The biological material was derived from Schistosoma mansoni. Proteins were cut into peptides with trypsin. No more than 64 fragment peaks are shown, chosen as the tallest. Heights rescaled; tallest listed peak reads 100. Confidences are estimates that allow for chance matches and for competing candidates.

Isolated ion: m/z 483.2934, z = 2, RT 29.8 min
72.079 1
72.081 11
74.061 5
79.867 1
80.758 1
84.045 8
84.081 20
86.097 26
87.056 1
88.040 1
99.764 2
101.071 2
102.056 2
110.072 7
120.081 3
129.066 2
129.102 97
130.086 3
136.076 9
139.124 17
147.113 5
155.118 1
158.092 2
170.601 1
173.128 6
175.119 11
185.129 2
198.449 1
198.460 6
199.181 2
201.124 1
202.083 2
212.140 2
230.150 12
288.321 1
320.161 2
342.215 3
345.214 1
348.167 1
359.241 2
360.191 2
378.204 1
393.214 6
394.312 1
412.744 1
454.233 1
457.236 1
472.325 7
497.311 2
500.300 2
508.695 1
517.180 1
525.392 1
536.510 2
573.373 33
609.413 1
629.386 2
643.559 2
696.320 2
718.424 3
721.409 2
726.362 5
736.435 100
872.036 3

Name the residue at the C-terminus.
Arginine (R)

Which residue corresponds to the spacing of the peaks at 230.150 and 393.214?
Gap: 163.064 | Match: tyrosine (Y) | Residue mass: 163.063

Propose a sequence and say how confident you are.
TKYTILAR
Probability: 0.99

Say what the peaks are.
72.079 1 none
72.081 11 none
74.061 5 a1+
79.867 1 none
80.758 1 none
84.045 8 none
84.081 20 immonium K-NH3
86.097 26 immonium L/I
87.056 1 none
88.040 1 none
99.764 2 none
101.071 2 none
102.056 2 none
110.072 7 none
120.081 3 none
129.066 2 none
129.102 97 none
130.086 3 none
136.076 9 immonium Y
139.124 17 none
147.113 5 none
155.118 1 none
158.092 2 y1-NH3+
170.601 1 none
173.128 6 none
175.119 11 y1+
185.129 2 int. LA
198.449 1 none
198.460 6 none
199.181 2 none
201.124 1 none
202.083 2 none
212.140 2 b2-H2O+
230.150 12 b2+
288.321 1 none
320.161 2 none
342.215 3 y3-NH3+
345.214 1 none
348.167 1 none
359.241 2 y3+
360.191 2 int. YTI-H2O
378.204 1 int. YTI
393.214 6 b3+
394.312 1 none
412.744 1 none
454.233 1 none
457.236 1 none
472.325 7 y4+
497.311 2 none
500.300 2 none
508.695 1 none
517.180 1 none
525.392 1 none
536.510 2 none
573.373 33 y5+
609.413 1 none
629.386 2 none
643.559 2 none
696.320 2 none
718.424 3 y6-H2O+
721.409 2 none
726.362 5 none
736.435 100 y6+
872.036 3 none

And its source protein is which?
Basement membrane-specific heparan sulfate proteoglycan core protein (A0A5K4F322), residues 6334 to 6341 (not unique: other genes encoding it, 1).

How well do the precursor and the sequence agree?
m/z calculated: 483.2926. Resulting error: +1.7 ppm.